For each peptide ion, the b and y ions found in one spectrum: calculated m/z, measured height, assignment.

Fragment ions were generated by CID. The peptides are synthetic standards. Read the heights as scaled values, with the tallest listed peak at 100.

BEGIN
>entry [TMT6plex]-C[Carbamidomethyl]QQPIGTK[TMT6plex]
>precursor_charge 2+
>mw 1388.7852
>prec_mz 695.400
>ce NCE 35
376.276 [20] (y1)
390.201 [13] (b1)
477.323 [7] (y2)
500.803 [2] (y7^2)
518.259 [16] (b2)
534.345 [31] (y3)
646.318 [69] (b3)
647.429 [23] (y4)
743.371 [5] (b4)
744.482 [100] (y5)
856.455 [16] (b5)
872.540 [9] (y6)
913.476 [10] (b6)
1000.599 [8] (y7)
1014.524 [7] (b7)
END

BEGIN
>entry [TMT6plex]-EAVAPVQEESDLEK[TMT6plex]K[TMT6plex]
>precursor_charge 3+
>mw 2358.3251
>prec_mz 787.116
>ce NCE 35
359.213 [20] (b1)
367.270 [16] (y2^2)
376.276 [16] (y1)
430.250 [31] (b2)
431.792 [4] (y3^2)
488.334 [89] (y4^2)
529.318 [49] (b3)
545.847 [5] (y5^2)
589.363 [23] (y6^2)
600.355 [67] (b4)
653.885 [24] (y7^2)
697.408 [7] (b5)
718.406 [10] (y8^2)
733.534 [30] (y2)
796.477 [13] (b6)
831.969 [4] (y10^2)
862.576 [14] (y3)
880.496 [100] (y11^2)
916.014 [62] (y12^2)
924.535 [9] (b7)
965.549 [26] (y13^2)
975.660 [14] (y4)
992.536 [22] (b14^2)
1001.067 [53] (y14^2)
1053.578 [9] (b8)
1090.687 [6] (y5)
1177.719 [10] (y6)
1182.620 [10] (b9)
1269.652 [2] (b10)
1306.762 [5] (y7)
1384.679 [33] (b11)
1435.804 [5] (y8)
1497.763 [2] (b12)
1563.863 [2] (y9)
1626.806 [6] (b13)
1759.984 [4] (y11)
END

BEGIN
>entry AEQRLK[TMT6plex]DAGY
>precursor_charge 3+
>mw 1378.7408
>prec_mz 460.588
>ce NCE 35
182.081 [14] (y1)
201.087 [8] (b2)
239.103 [14] (y2)
310.140 [4] (y3)
329.146 [2] (b3)
391.716 [2] (y5^2)
425.167 [6] (y4)
448.258 [13] (y6^2)
478.298 [22] (b6^2)
485.247 [3] (b4)
526.309 [8] (y7^2)
535.811 [17] (b7^2)
571.330 [71] (b8^2)
590.338 [100] (y8^2)
598.331 [2] (b5)
599.841 [34] (b9^2)
654.859 [7] (y9^2)
782.425 [2] (y5)
END